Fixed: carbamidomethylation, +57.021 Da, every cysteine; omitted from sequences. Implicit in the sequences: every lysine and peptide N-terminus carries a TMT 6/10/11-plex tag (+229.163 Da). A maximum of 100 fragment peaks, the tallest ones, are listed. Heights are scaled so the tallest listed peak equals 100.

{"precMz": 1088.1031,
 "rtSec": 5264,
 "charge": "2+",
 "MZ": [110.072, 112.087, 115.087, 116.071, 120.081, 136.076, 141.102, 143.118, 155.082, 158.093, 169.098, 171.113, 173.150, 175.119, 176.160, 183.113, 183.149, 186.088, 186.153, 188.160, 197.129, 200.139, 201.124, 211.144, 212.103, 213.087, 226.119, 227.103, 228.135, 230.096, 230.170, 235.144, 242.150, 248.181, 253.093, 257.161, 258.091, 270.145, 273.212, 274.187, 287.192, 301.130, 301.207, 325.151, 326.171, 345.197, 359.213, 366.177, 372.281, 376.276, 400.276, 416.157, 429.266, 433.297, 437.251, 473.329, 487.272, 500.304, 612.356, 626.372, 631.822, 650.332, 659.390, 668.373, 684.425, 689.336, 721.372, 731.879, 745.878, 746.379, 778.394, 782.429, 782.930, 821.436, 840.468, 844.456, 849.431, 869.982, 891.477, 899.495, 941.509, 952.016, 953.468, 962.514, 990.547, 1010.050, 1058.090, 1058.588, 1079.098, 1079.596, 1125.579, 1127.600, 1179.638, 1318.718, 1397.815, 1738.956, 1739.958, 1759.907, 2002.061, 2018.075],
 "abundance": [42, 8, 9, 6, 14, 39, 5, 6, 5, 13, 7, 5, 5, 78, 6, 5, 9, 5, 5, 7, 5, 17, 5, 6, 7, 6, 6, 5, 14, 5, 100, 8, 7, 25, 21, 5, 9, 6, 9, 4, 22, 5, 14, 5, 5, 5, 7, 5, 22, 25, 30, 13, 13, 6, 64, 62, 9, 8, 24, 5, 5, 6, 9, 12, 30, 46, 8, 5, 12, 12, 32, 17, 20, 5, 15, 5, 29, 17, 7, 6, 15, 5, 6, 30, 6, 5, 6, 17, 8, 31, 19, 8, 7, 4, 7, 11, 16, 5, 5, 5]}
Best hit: GLPDLDRLLGGSISDYVR
Reliability: 99%
Alternative assignments: n/a
Modifications: only the fixed ones | Theoretical neutral mass: 2174.1898 Da | Mass error: +0.8 ppm | Share of listed intensity explained: 42% | Bonds covered: 9 of 17 | Observed mass: 2174.192 Da | Residues the ladder does not order: P3-D4, L5-D6, G10-D15
Identified fragments:
112.087: Imm-R-NH3
136.076: Imm-Y
158.093: y1-NH3
175.119: y1
228.135: int. LGG
230.170: whole tag
257.161: y2-NH3
274.187: y2
287.192: b1
326.171: int. LPD
372.281: a2
400.276: b2
437.251: y3
612.356: b4
668.373: y12²⁺
782.429: y14²⁺
782.930: y14²⁺ iso1
840.468: b6
869.982: b15²⁺
953.468: y9
1079.098: prec-H2O²⁺
1079.596: prec-NH3²⁺
1179.638: y11
1318.718: y12-NH3
1738.956: b15
1739.958: b15 iso1

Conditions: The sample comes from Synechococcus elongatus PCC 7942 = FACHB-805. Experimental condition: strain: PCC 7942. Peptides were produced with trypsin as the protease. Which instrument? Q Exactive HF.